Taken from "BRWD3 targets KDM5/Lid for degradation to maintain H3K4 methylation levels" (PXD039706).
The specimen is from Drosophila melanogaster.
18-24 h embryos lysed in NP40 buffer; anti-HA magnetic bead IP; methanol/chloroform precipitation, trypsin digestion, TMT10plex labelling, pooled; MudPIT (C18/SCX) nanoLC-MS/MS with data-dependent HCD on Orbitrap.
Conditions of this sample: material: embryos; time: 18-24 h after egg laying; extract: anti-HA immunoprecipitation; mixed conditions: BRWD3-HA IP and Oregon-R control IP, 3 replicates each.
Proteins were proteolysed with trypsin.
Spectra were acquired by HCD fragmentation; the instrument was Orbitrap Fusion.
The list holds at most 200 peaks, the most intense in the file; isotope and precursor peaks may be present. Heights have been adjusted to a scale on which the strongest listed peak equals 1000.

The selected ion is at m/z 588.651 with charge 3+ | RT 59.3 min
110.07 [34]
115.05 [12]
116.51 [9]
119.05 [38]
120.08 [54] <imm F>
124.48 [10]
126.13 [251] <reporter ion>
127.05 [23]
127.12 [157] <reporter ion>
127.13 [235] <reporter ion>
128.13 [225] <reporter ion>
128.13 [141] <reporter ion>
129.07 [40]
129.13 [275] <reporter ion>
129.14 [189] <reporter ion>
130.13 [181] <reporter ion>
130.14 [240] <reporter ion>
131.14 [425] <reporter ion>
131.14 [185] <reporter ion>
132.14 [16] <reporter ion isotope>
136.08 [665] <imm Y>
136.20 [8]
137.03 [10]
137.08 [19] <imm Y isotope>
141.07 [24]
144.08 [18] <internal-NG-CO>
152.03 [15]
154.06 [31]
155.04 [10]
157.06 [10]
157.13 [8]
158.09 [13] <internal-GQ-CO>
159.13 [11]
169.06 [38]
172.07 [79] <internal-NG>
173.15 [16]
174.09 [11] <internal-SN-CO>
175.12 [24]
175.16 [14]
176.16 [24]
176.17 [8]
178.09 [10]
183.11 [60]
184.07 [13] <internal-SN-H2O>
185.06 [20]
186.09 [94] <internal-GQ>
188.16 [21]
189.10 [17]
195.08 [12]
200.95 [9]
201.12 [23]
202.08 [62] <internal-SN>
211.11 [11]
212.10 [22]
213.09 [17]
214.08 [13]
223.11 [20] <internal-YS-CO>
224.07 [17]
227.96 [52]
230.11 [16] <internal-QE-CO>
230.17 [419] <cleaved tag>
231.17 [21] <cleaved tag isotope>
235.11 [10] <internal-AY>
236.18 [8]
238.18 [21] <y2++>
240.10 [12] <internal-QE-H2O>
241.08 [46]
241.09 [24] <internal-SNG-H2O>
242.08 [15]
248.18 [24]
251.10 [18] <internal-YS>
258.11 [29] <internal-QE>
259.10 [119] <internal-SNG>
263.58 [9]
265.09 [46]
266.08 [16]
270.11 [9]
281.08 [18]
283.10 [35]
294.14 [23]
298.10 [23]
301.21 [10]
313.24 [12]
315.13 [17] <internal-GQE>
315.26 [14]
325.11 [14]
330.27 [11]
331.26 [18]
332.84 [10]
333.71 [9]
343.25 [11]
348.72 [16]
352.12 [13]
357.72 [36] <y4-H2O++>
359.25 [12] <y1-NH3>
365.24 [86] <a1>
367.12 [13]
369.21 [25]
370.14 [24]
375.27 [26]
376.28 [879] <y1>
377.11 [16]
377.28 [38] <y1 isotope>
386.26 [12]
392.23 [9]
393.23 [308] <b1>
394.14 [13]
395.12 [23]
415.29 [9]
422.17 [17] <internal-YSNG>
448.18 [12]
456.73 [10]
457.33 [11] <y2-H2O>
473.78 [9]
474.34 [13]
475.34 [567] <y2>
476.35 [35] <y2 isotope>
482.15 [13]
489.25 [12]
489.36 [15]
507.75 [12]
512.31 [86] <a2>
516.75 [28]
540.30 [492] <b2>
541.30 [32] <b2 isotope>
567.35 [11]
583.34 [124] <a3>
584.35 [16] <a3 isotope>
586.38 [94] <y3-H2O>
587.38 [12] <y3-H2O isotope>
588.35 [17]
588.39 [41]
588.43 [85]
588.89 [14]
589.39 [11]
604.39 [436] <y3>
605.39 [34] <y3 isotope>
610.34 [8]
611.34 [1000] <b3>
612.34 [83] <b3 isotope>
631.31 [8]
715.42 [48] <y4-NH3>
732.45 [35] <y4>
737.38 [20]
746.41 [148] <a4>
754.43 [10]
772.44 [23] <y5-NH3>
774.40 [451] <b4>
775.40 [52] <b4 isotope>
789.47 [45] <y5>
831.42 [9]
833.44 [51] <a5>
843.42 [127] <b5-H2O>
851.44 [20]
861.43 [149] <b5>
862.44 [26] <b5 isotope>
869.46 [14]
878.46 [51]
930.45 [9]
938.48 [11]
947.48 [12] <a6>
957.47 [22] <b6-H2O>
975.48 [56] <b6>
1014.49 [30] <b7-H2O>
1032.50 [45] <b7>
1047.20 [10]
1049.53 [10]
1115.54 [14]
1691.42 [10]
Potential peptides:
  (+229.16)-YFAYSNGQEVK(+229.16) (prob. 99%)
Modifications: a TMT 6/10/11-plex tag on the N-terminus and a TMT 6/10/11-plex tag on K11
Calculated mass: 1762.9296 Da
Organism: Drosophila melanogaster
Neutral mass: 1762.931 Da
Stretches of unproven order: none